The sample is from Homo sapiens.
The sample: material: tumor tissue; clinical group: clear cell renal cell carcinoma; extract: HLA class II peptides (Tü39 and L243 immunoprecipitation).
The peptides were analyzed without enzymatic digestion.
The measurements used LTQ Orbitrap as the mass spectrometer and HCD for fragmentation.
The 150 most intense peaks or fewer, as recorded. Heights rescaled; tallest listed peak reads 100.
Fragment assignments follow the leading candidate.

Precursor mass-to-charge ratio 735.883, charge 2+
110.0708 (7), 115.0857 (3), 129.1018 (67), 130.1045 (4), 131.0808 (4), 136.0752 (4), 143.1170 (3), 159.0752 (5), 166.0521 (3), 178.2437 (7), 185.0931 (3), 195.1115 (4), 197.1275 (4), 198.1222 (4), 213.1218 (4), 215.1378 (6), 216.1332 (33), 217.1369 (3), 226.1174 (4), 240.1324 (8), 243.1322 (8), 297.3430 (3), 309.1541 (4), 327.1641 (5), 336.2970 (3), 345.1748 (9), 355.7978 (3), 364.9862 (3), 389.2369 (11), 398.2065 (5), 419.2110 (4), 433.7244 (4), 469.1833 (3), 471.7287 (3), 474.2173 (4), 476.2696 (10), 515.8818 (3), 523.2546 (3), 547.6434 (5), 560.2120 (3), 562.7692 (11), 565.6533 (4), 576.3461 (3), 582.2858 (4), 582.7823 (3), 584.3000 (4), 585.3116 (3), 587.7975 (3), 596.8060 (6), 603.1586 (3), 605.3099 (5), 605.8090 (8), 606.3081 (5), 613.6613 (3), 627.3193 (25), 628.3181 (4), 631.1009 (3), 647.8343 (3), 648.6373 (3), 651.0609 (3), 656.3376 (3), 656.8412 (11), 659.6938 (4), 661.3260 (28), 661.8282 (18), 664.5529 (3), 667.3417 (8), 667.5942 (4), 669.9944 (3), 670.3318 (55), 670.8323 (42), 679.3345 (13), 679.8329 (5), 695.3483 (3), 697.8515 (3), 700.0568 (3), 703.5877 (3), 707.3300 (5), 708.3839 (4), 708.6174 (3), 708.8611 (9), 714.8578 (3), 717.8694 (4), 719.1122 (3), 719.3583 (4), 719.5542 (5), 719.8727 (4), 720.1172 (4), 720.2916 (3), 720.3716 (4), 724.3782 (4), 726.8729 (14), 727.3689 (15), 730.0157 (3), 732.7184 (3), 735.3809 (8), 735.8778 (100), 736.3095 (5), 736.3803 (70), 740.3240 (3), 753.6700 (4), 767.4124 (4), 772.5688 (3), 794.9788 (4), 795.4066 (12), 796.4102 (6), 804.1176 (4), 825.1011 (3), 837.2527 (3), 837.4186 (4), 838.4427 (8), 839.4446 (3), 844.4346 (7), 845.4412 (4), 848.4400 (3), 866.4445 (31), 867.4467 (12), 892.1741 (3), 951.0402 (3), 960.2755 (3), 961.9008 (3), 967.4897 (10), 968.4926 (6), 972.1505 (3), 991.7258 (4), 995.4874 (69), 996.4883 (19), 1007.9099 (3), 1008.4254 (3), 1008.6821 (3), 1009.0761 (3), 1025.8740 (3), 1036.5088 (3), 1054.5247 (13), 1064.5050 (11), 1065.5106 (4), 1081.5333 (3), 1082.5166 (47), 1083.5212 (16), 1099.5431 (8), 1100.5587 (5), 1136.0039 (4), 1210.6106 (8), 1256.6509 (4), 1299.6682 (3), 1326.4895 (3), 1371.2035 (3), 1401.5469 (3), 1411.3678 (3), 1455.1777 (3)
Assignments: 389.2369 -> y3+ +KEI, 476.2696 -> y4+ +S, 605.3099 -> y5+ +E, 844.4346 -> y8+ +PAA, 656.8412 -> y13++, 159.0752 -> b2+ +SA, 627.3193 -> b7+, 724.3782 -> b8+ +P, 795.4066 -> b9+ +A, 398.2065 -> b9++, 866.4445 -> b10+ +A, 433.7244 -> b10++, 995.4874 -> b11+ +E, 1082.5166 -> b12+ +S, 1210.6106 -> b13+ +K, 605.8090 -> b13++, 670.3318 -> b14++ +E, 243.1322 -> y2-H2O+, 647.8343 -> y13-H2O++, 848.4400 -> b10-H2O+, 1064.5050 -> b12-H2O+, 596.8060 -> b13-H2O++, 661.3260 -> b14-H2O++, 131.0808 -> a2+, 767.4124 -> a9+, 838.4427 -> a10+, 967.4897 -> a11+, 1054.5247 -> a12+, 726.8729 -> precursor-H2O++, 727.3689 -> precursor-NH3++, 735.8778 -> precursor++, 198.1222 -> internal-SK-H2O, 216.1332 -> internal-SK, 226.1174 -> internal-GAP, 240.1324 -> internal-APA, 327.1641 -> internal-ESK-H2O, 345.1748 -> internal-ESK, 474.2173 -> internal-ESKE, 584.3000 -> internal-PAAESK, 217.1369 -> internal-SK isotope, 606.3081 -> b13++ isotope, 628.3181 -> b7+ isotope, 661.8282 -> b14-H2O++ isotope, 670.8323 -> b14++ isotope, 736.3803 -> precursor++ isotope, 796.4102 -> b9+ isotope, 839.4446 -> a10+ isotope, 845.4412 -> y8+ isotope, 867.4467 -> b10+ isotope, 968.4926 -> a11+ isotope, 996.4883 -> b11+ isotope, 1065.5106 -> b12-H2O+ isotope, 1083.5212 -> b12+ isotope
Candidate: SAPRSGAPAAESKEI
Reliability: 99%
Monoisotopic mass: 1469.7474 Da
Share of listed intensity explained: 65%
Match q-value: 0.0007
Source protein: 14 kDa phosphohistidine phosphatase (PHPT1, Q9NRX4)
Location: 29-43
Measured neutral mass: 1469.751 Da